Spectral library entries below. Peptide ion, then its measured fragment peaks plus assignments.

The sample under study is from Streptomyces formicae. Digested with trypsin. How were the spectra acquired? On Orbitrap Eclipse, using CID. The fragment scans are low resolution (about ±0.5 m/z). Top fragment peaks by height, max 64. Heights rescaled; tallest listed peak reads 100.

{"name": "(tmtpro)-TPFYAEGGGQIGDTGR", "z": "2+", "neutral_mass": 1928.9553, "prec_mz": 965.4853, "mz_values": [333.18, 362.23, 378.23, 406.26, 406.97, 407.39, 505.33, 622.33, 650.36, 651.28, 785.37, 813.35, 814.43, 861.44, 884.61, 885.48, 917.42, 918.03, 918.44, 934.89, 942.80, 944.02, 948.05, 953.80, 956.85, 1013.58, 1014.55, 1046.43, 1047.47, 1117.53, 1118.56, 1193.46, 1280.61, 1281.54, 1312.57, 1313.68, 1356.12, 1425.87, 1426.80, 1427.67, 1428.58, 1507.68, 1524.75, 1525.72, 1526.69, 1580.71, 1597.79, 1598.81, 1599.46, 1599.91, 1626.70, 1698.99, 1699.60, 1701.79, 1755.80, 1756.82, 1769.82, 1770.82, 1771.72, 1772.87, 1773.85, 1774.87, 1775.82, 1776.84], "intensity_values": [10, 5, 3, 23, 2, 2, 2, 2, 3, 3, 3, 6, 3, 2, 2, 3, 10, 2, 7, 4, 2, 18, 7, 3, 10, 8, 8, 4, 7, 6, 10, 2, 4, 13, 3, 5, 2, 3, 9, 3, 3, 2, 19, 100, 18, 2, 10, 37, 2, 2, 2, 2, 2, 3, 2, 4, 5, 17, 6, 11, 14, 15, 15, 8], "assignment": ["y3", "", "a1", "b1", "", "", "y5", "a3", "b3", "", "", "b4", "b4 M+1", "", "b5", "", "y10", "", "", "", "", "", "", "", "", "b6", "", "y11", "", "y12", "", "", "y13", "", "b10", "", "", "b11", "", "", "", "y15-NH3", "y15", "", "", "b13-NH3", "b13", "", "", "", "", "", "", "", "b15", "", "", "", "", "", "", "", "", ""]}
Conf.: confident

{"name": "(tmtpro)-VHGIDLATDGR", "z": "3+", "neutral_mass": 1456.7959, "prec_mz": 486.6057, "mz_values": [175.10, 214.07, 232.14, 233.10, 242.09, 271.20, 286.14, 299.13, 299.67, 300.17, 342.32, 347.20, 356.24, 356.79, 359.68, 404.30, 405.28, 408.27, 413.51, 413.87, 433.31, 448.17, 451.19, 451.81, 456.23, 456.83, 470.23, 470.76, 474.91, 477.23, 477.73, 480.58, 481.09, 505.90, 519.29, 520.13, 527.73, 541.37, 547.26, 553.64, 556.35, 598.36, 604.84, 605.37, 611.89, 613.18, 613.50, 613.81, 614.32, 632.35, 633.30, 651.33, 721.38, 729.34, 731.47, 747.37, 748.35, 812.43, 814.46, 815.36, 816.52, 860.57, 917.51, 918.50], "intensity_values": [2, 3, 39, 2, 4, 27, 3, 2, 44, 7, 42, 4, 24, 7, 5, 18, 3, 5, 5, 100, 42, 22, 3, 3, 16, 4, 47, 11, 3, 5, 6, 18, 5, 30, 38, 5, 3, 16, 4, 7, 3, 6, 19, 6, 3, 5, 6, 85, 16, 27, 5, 3, 3, 3, 9, 45, 9, 2, 3, 4, 5, 4, 7, 3], "assignment": ["y1", "", "y2", "", "", "b2^2+", "", "", "b3^2+", "", "", "y3", "b4^2+", "", "", "b1", "b1 M+1", "", "", "b5^2+", "", "y4", "", "", "", "", "b6^2+", "", "", "", "", "prec-H2O^3+", "", "b7^2+", "y5", "y5 M+1", "y10^2+", "b2", "", "", "b8^2+", "b3", "b9-H2O^2+", "", "", "", "", "b9^2+", "", "y6", "y6 M+1", "", "", "y7-H2O", "", "y7", "y7 M+1", "", "", "", "", "y8", "y9", "y9 M+1"]}
Conf.: confident

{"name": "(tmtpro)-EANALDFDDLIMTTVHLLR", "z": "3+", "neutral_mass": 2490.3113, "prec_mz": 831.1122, "mz_values": [315.24, 333.28, 351.21, 369.27, 378.10, 387.22, 401.32, 402.27, 405.22, 423.28, 459.80, 485.72, 493.11, 494.13, 533.30, 538.41, 539.33, 542.67, 606.25, 619.28, 637.43, 638.46, 639.36, 648.29, 648.79, 690.43, 691.43, 704.78, 705.41, 738.48, 739.44, 761.41, 761.90, 787.53, 803.46, 804.47, 813.46, 839.52, 840.54, 910.50, 918.55, 919.49, 970.60, 971.59, 972.55, 1046.56, 1047.02, 1066.58, 1083.67, 1084.63, 1103.05, 1103.51, 1131.53, 1159.60, 1160.11, 1168.70, 1197.79, 1295.66, 1296.64, 1297.56, 1408.74, 1409.74, 1521.82, 1522.79], "intensity_values": [11, 28, 63, 36, 19, 48, 11, 13, 83, 61, 13, 9, 30, 9, 24, 34, 13, 8, 10, 19, 21, 9, 8, 15, 18, 24, 14, 33, 28, 30, 23, 14, 18, 12, 60, 29, 20, 45, 30, 14, 59, 38, 100, 81, 20, 19, 10, 8, 41, 34, 16, 10, 8, 30, 15, 11, 8, 39, 30, 9, 16, 16, 8, 13], "assignment": ["", "", "", "", "", "", "y3", "b5^2+", "", "", "b6^2+", "y8^2+", "", "", "b7^2+ or y9-H2O^2+", "y4", "y4 M+1", "y9^2+", "", "b3", "y5", "y5 M+1", "", "", "b9^2+", "b4", "b4 M+1", "b10^2+", "", "y6", "", "b11^2+", "", "y13^2+", "b5", "b5 M+1", "", "y7", "y7 M+1", "", "b6", "b6 M+1", "y8", "", "", "", "", "y9-NH3", "y9", "y9 M+1", "b17^2+", "", "", "b18^2+", "", "", "", "b9", "b9 M+1", "", "b10", "y12-NH3", "b11", ""]}
Conf.: confident

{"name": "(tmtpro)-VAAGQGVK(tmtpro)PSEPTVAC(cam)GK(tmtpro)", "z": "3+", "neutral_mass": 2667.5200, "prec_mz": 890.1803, "mz_values": [404.27, 475.32, 508.35, 546.41, 660.42, 661.05, 668.40, 731.44, 739.45, 740.31, 752.46, 752.94, 788.54, 789.55, 790.90, 817.00, 817.67, 859.51, 872.64, 873.54, 878.66, 916.55, 965.57, 966.11, 969.52, 970.03, 970.53, 1001.13, 1001.59, 1002.17, 1036.59, 1037.59, 1038.59, 1062.60, 1063.10, 1081.60, 1098.09, 1098.57, 1133.10, 1133.59, 1134.14, 1165.66, 1183.22, 1219.66, 1220.17, 1220.67, 1221.15, 1247.65, 1248.22, 1248.71, 1254.75, 1255.23, 1255.71, 1256.19, 1256.70, 1257.18, 1257.68, 1258.19, 1258.82, 1319.87, 1320.85, 1349.76, 1350.75, 1351.70], "intensity_values": [20, 12, 13, 10, 92, 89, 23, 11, 41, 9, 8, 8, 13, 10, 9, 43, 100, 11, 8, 8, 8, 15, 14, 24, 8, 15, 8, 10, 16, 9, 71, 46, 14, 17, 9, 10, 13, 9, 12, 41, 22, 8, 12, 8, 8, 20, 12, 9, 8, 8, 34, 74, 46, 36, 89, 75, 85, 58, 17, 16, 14, 70, 67, 18], "assignment": ["b1", "b2", "y2", "b3", "b8^2+", "", "y3", "b5", "y4", "y4 M+1", "b10^2+", "", "b6", "", "", "b11^2+", "", "a7", "", "", "", "", "b14^2+", "", "", "y13^2+", "", "b15^2+", "", "", "y7", "y7 M+1", "", "", "", "", "y16^2+", "", "", "y17^2+", "", "y8", "", "", "", "", "", "", "", "", "", "", "", "", "", "", "", "", "", "b8", "b8 M+1", "y10", "y10 M+1", ""]}
Conf.: confident

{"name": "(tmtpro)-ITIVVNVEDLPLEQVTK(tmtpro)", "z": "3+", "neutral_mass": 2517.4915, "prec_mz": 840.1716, "mz_values": [451.28, 468.29, 522.30, 522.93, 552.39, 553.34, 559.81, 560.32, 567.47, 632.57, 644.35, 651.33, 652.46, 693.32, 700.86, 701.29, 701.86, 719.52, 731.65, 733.38, 766.91, 769.61, 770.05, 779.51, 779.88, 780.54, 781.37, 783.39, 783.90, 784.49, 796.82, 802.89, 805.64, 806.05, 813.31, 814.21, 817.83, 822.27, 822.65, 826.37, 828.42, 830.50, 831.46, 871.05, 908.65, 935.14, 944.41, 951.22, 969.38, 975.11, 983.96, 984.54, 985.04, 985.79, 1034.57, 1035.21, 1036.04, 1118.69, 1119.71, 1179.63, 1400.81, 1401.86, 1403.03, 1429.68], "intensity_values": [20, 14, 12, 9, 69, 29, 17, 14, 5, 7, 7, 13, 5, 6, 9, 6, 9, 6, 7, 6, 10, 6, 9, 8, 7, 7, 5, 10, 100, 16, 7, 6, 7, 6, 5, 12, 5, 12, 9, 14, 11, 5, 12, 6, 8, 7, 7, 6, 6, 6, 40, 77, 35, 7, 7, 21, 5, 22, 23, 6, 34, 37, 5, 15], "assignment": ["y1", "", "b7^2+", "", "y2", "y2 M+1", "y7^2+", "", "", "", "b9^2+", "y3", "y3 M+1", "", "b10^2+", "", "", "", "", "", "", "", "", "y4", "", "", "", "", "", "", "", "", "", "b12^2+", "", "", "", "", "", "", "", "b5", "", "", "y5", "", "", "", "", "b15-H2O^2+", "", "b15^2+", "", "", "b16^2+", "", "", "y7", "", "", "b10", "b10 M+1", "", ""]}
Conf.: confident